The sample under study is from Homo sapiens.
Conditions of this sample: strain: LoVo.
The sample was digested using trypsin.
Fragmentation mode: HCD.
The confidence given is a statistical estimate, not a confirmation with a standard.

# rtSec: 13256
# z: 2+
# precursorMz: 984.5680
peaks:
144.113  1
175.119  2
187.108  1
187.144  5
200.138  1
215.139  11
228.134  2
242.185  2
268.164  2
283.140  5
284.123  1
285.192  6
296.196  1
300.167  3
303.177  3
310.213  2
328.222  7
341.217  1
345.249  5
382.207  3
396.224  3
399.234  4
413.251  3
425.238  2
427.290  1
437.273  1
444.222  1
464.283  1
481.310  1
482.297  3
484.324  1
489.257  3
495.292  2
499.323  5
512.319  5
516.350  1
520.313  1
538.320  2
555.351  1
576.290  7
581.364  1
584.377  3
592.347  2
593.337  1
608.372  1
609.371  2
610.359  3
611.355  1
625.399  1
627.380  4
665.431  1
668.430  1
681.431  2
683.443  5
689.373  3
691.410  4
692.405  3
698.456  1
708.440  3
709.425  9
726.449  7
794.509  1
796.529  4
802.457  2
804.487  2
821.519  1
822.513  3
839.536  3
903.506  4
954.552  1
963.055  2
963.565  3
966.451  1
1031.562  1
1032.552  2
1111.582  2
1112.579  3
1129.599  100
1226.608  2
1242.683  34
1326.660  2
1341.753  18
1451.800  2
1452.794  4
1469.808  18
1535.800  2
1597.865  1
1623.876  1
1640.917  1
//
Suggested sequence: TLLK[Carbamyl]QVIPETLLSWQR (confidence 95%)
Formula: C90H150N24O25; Error: +0.5 ppm; Bonds covered: 14 of 15; Protein match: Phospholipase B-like 1 (PLBD1, Q6P4A8); Protein positions: 310-325; Organism: Homo sapiens
Fragment annotation:
mz,ion
175.119,y1
187.144,a2
200.138,internal-QV-CO
215.139,b2
228.134,internal-QV
285.192,internal-LK[Carbamyl]
300.167,internal-K[Carbamyl]Q
303.177,y2
310.213,b3-H2O
328.222,b3
341.217,internal-QVI
399.234,internal-K[Carbamyl]QV
413.251,internal-LK[Carbamyl]Q
481.310,b4-H2O
482.297,b4-NH3
489.257,y3
499.323,b4
512.319,internal-LK[Carbamyl]QV
576.290,y4
609.371,b5-H2O
610.359,b5-NH3
627.380,b5
689.373,y5
698.456,a6
708.440,b6-H2O
709.425,b6-NH3
726.449,b6
802.457,y6
821.519,b7-H2O
822.513,b7-NH3
839.536,b7
903.506,y7
1032.552,y8
1111.582,y9-H2O
1112.579,y9-NH3
1129.599,y9
1242.683,y10
1341.753,y11
1451.800,y12-H2O
1452.794,y12-NH3
1469.808,y12
1623.876,y13-NH3
1640.917,y13